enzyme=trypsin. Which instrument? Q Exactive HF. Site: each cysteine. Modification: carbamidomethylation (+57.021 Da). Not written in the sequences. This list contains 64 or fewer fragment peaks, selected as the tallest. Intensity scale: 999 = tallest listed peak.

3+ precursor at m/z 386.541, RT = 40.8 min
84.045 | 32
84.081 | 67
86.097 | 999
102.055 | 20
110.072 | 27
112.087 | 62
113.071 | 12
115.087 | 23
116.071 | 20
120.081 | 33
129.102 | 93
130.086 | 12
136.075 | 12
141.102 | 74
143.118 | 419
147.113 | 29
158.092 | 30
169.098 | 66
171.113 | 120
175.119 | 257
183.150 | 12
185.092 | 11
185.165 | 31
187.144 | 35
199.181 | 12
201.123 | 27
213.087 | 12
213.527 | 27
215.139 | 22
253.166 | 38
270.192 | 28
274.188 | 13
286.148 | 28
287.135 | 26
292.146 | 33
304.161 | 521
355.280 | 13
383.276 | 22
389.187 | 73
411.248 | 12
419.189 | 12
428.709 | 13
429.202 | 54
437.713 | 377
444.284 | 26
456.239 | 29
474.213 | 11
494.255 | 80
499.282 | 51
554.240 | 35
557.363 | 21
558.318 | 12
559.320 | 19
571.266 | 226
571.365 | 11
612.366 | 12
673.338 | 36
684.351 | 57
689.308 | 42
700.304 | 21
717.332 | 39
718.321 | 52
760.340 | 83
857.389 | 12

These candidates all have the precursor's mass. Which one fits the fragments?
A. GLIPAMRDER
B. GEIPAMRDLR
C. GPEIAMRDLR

Which one? A, GLIPAMRDER.

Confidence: 0.99
Annotation: y1 (175.119) | y2 (304.161) | y3 (419.189) | y6^2 (389.187) | y7^2 (437.713) | y7^3 (292.146) | y8^2 (494.255) | b2 (171.113) | y1-NH3 (158.092) | y2-H2O (286.148) | y2-NH3 (287.135) | y5-NH3 (689.308) | y6-NH3 (760.340) | y7-NH3 (857.389) | y7-H2O^2 (428.709) | y7-NH3^2 (429.202) | a2 (143.118) | int PA-CO (141.102) | int PA (169.098) | int PAMR (456.239) | int AMRD (474.213) | int PAMRD (571.266) | int PAMRDE (700.304) | immonium E-H2O (84.045) | immonium L/I (86.097) | immonium E (102.055) | immonium R-NH3 (112.087)